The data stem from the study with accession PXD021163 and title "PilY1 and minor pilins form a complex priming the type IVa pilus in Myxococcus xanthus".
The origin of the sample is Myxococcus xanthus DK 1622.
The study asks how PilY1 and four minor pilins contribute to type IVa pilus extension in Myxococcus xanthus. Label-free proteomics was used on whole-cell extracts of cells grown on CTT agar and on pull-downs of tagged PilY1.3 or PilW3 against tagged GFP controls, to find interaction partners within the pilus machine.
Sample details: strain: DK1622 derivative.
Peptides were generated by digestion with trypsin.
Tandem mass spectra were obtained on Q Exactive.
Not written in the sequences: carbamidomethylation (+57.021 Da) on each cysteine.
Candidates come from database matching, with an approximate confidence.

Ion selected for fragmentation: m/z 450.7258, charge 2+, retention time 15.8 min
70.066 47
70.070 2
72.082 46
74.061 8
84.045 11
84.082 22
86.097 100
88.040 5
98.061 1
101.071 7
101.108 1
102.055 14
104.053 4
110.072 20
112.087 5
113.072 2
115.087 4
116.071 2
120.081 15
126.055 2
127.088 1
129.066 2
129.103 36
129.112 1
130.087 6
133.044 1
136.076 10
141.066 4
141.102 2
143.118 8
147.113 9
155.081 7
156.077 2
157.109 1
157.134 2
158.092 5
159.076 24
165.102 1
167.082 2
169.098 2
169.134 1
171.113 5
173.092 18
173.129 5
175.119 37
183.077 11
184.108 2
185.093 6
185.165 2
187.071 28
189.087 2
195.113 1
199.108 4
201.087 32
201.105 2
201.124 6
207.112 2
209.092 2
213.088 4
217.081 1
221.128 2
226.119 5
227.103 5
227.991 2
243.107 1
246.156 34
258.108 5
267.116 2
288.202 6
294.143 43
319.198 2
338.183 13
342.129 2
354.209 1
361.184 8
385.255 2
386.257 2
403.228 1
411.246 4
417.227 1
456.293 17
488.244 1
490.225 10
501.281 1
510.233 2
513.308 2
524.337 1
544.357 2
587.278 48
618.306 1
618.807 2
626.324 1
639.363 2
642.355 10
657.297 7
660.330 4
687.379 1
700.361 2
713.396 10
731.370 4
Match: EALPEDAR (secure)
Modifications: none
Calculated monoisotopic mass: 899.4349 Da
Precursor error: +2.4 ppm
Backbone bonds with an ion: 6 of 7
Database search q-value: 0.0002
Protein: PLD phosphodiesterase domain-containing protein (MXAN_4280, Q1D4G8)
Taxon: Myxococcus xanthus
Measured neutral mass: 899.437 Da
Residues the ladder does not order: E1-A2
Ion assignments:
| m/z | ion |
|---|---|
| 175.119 | y1 |
| 246.156 | y2 |
| 361.184 | y3 |
| 490.225 | y4 |
| 587.278 | y5 |
| 294.143 | y5²⁺ |
| 700.361 | y6 |
| 201.087 | b2 |
| 157.109 | y1-H2O |
| 158.092 | y1-NH3 |
| 183.077 | b2-H2O |
| 102.055 | a1 |
| 173.092 | a2 |
| 159.076 | int(DA-CO) |
| 187.071 | int(DA) |
| 199.108 | int(PE-CO) |
| 209.092 | int(PE-H2O) |
| 227.103 | int(PE) |
| 342.129 | int(PED) |
| 70.066 | Imm-P |
| 84.045 | Imm-E-H2O |
| 86.097 | Imm-L/I |
| 88.040 | Imm-D |
| 112.087 | Imm-R-NH3 |
| 129.112 | Imm-R |